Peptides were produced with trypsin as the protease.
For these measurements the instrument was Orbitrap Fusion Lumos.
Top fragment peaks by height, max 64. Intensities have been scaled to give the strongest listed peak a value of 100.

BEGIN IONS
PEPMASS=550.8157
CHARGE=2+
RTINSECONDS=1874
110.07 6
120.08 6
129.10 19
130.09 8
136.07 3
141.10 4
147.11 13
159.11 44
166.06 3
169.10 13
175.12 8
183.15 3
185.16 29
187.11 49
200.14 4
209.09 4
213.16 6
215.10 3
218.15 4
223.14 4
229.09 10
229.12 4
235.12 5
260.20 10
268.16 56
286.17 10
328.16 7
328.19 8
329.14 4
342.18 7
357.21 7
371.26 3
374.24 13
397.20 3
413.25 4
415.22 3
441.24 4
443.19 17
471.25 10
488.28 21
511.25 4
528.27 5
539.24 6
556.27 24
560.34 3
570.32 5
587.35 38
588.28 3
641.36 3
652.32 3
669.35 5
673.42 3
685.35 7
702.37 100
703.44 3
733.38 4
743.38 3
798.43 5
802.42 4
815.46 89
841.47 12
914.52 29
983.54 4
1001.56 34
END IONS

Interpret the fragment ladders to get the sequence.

The precursor at m/z 550.8157, charge 2+, has a neutral mass of 1099.617 Da.

y ladder from the C-terminus, baseline water + proton = 19.018:
y1 147.11: +128.09 = K
y2 260.20: +113.09 = L/I
y3 374.24: +114.04 = N
y4 488.28: +114.04 = N
y5 587.35: +99.07 = V
y6 702.37: +115.02 = D
y7 815.46: +113.09 = L/I
y8 914.52: +99.06 = V
y9 1001.56: +87.04 = S
MH+ exceeds the last y ion by 99.06, corresponding to V

b ladder, starting at 1.007 for a proton, read from the N-terminus:
b2 187.11: +186.10 = a gap consistent with S + V
b3 286.17: +99.06 = V

Calculated mass 1099.624 Da; matched peptide VSVIDVNNIK. The mass differences alone cannot distinguish L from I.

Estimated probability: 99%
Peak labels: y1-H2O = 129.10, y1-NH3 = 130.09, y1 = 147.11, a2 = 159.11, b2-H2O = 169.10, internal VI-CO = 185.16, b2 = 187.11, internal VI = 213.16, internal DV = 215.10, internal NN = 229.09, internal ID = 229.12, y2 = 260.20, b3-H2O = 268.16, b3 = 286.17, internal VNN = 328.16, internal VID = 328.19, internal DVN = 329.14, internal NNI = 342.18, y3-NH3 = 357.21, y3 = 374.24, internal SVID = 415.22, internal VNNI = 441.24, internal DVNN = 443.19, y4-NH3 = 471.25, y4 = 488.28, y5-NH3 = 570.32, y5 = 587.35, y6-NH3 = 685.35, y6 = 702.37, y7-NH3 = 798.43, y7 = 815.46, y8 = 914.52, y9-H2O = 983.54, y9 = 1001.56